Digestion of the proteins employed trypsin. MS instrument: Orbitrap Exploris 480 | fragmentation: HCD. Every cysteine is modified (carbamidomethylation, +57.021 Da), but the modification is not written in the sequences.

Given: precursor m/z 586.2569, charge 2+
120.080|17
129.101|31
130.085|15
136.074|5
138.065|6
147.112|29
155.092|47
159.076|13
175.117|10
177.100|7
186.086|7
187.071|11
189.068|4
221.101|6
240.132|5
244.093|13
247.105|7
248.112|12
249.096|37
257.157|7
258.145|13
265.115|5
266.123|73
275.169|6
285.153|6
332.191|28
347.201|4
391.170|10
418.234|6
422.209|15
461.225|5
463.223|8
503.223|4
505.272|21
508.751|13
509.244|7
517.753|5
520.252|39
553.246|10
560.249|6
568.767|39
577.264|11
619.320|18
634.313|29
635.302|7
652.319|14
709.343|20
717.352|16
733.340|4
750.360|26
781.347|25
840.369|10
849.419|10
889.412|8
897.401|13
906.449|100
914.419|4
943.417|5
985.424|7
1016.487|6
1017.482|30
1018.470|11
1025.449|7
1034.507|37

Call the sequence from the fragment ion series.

At charge 2+, a precursor m/z of 586.2569 gives a neutral mass of 1170.499 Da.

y fragments, read from the C-terminus, starting with one water and one proton (19.018):
y1 175.117: +156.099 = R
y3 347.201: +172.084 = tentatively A + T, order unknown
y4 418.234: +71.033 = A
y5 505.272: +87.038 = S
y6 634.313: +129.041 = E
y7 781.347: +147.034 = M(+15.99)
y9 985.424: +204.077 = tentatively F + G, order unknown
From the final y ion to the whole peptide (MH+): 186.08 = tentatively W, or A + D, or E + G, or S + V, order unknown

The b ions, taken from the N-terminus, build up from a proton (1.007):
b? 187.071: +186.064 = tentatively W, or A + D, or E + G, order unknown
b? 244.093: +57.022 = G

b 244.093 plus y 781.347 differs from the neutral mass plus two protons by 147.07 = F

Result: <186.064>GFM(ox)ESA<172.084>R, incomplete where a mass is shown.

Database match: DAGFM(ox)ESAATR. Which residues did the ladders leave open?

DA accounts for the 186.064 gap (calc. 186.064).
AT accounts for the 172.084 gap (calc. 172.085).
Whole peptide: calculated 1170.498 Da, measured 1170.499.

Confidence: 99%
Ions assigned:
120.08	imm. F
159.08	a2
175.12	y1
187.07	b2
244.09	b3
347.20	y3
391.17	y7++
418.23	y4
505.27	y5
634.31	y6
717.35	y7-CH4SO
781.35	y7
985.42	y9